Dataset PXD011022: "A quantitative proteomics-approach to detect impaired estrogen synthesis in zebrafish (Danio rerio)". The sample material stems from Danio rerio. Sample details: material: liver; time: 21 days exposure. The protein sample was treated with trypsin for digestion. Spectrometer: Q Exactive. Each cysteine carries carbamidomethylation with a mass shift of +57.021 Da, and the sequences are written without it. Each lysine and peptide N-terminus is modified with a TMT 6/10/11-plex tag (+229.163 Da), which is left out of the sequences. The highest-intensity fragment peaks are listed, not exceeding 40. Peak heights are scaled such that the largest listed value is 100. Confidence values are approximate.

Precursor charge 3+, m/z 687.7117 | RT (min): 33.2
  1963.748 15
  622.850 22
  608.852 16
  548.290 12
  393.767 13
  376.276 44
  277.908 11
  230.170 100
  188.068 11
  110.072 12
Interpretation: KQAAEEEMYFK
Conf.: 0.90
Lower-ranked matches: n/a
Mods: only the fixed ones
Calculated mass: 2060.1221 Da
Error: -4.3 ppm
Backbone bonds with an ion: 3 of 10
Protein: ATPase inhibitor B, mitochondrial (atp5if1b, Q1LYB6)
Residues: 51-61
Residues whose order the peaks leave open: K1-A3, A4-E7, M8-F10
Fragment annotation: 376.28: y(1)+; 393.77: b(3)++; 622.85: b(7)++; 230.17: intact tag